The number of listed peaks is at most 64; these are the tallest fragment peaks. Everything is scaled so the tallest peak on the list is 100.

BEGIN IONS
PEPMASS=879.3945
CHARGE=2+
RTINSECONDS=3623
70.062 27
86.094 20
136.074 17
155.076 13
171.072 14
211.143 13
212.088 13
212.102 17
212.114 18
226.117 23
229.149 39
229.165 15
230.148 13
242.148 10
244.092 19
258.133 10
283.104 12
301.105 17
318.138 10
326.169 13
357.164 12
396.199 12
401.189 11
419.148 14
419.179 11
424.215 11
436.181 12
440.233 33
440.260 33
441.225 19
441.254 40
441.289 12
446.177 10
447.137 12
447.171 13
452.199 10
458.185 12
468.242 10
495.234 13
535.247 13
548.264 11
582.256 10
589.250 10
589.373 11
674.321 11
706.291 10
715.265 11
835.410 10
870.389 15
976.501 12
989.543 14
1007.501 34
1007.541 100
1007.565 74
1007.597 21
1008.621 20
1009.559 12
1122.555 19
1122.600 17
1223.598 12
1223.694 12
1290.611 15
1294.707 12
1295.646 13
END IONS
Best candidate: QDGYATDPSYASTLIR (prob. 90%)
Calculated monoisotopic mass: 1756.8268 Da
Mass error: -29.8 ppm
Share of listed intensity explained: 28%
Protein match: Peptidoglycan hydrolase (Lreu_1853, A5VML7)
Position in protein: 266-281
Taxon: Limosilactobacillus reuteri
Assigned peaks: immonium P = 70.062 | immonium L/I = 86.094 | immonium Y = 136.074 | b2 = 244.092 | b3-H2O = 283.104 | b3 = 301.105 | b4-H2O = 446.177 | b4-NH3 = 447.137 | y5 = 589.373 | parent-H2O(2+) = 870.389 | y9-H2O = 989.543 | y9 = 1007.541 | y10 = 1122.600 | y11 = 1223.598 | y12 = 1294.707

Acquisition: Cells removed by repeated centrifugation and 0.45 µm filtration; vesicles pelleted by ultracentrifugation. Pellets lysed by pressure in n-propanol/ammonium bicarbonate; pressure-cycling trypsin digestion; C18 nano-LC 180 min gradient, TripleTOF 5600 data-dependent MS/MS. Cleaved with trypsin. Spectra were acquired on TripleTOF 5600.